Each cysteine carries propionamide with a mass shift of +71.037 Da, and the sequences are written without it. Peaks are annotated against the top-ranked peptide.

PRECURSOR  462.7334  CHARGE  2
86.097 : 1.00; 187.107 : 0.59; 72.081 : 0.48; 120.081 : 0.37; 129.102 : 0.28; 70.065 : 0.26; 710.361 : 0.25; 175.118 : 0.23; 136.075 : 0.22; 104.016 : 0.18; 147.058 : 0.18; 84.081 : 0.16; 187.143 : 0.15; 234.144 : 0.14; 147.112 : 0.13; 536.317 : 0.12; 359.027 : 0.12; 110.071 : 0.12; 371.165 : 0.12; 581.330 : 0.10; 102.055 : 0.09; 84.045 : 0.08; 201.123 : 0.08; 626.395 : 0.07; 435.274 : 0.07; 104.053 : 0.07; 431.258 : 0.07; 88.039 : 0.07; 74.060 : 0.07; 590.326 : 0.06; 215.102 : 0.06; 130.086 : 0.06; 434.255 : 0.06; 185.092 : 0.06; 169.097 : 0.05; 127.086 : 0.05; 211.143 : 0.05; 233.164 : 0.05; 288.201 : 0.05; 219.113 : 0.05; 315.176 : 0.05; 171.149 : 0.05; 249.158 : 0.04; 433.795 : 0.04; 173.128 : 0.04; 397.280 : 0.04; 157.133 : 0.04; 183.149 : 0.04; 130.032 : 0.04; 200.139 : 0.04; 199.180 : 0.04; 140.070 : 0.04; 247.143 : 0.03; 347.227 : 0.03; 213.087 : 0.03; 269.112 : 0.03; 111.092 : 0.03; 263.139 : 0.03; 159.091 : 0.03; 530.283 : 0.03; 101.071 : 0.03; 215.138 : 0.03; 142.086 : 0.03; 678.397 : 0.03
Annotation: {"y1": 175.118, "y2": 288.201, "y3": 435.274, "y4": 536.317, "y5": 710.361, "b2": 215.102, "a1": 88.039, "a2": 187.107, "imm. V": 72.081, "imm. T": 74.060, "imm. L/I": 86.097, "imm. F": 120.081}
Interpretation: DVCTFLR
Conf.: high
Modifications: only the fixed ones; Elemental formula: C40H65N11O12S; Theoretical neutral mass: 923.4535 Da; Explained intensity: 46%; Cleavages seen: 5 of 6; Protein: Cytochrome c1, heme protein, mitochondrial (CYC1, P08574); Residues: 269-275; Taxon: Homo sapiens

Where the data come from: Taxonomy: Homo sapiens. Recorded for this sample: strain: SH-SY5Y; material: cell lysate tryptic digest (pooled, untreated cells); treatment: none (unconverted control digest); dose: none. Enzyme used for proteolysis: trypsin. Analysis was carried out on Q Exactive.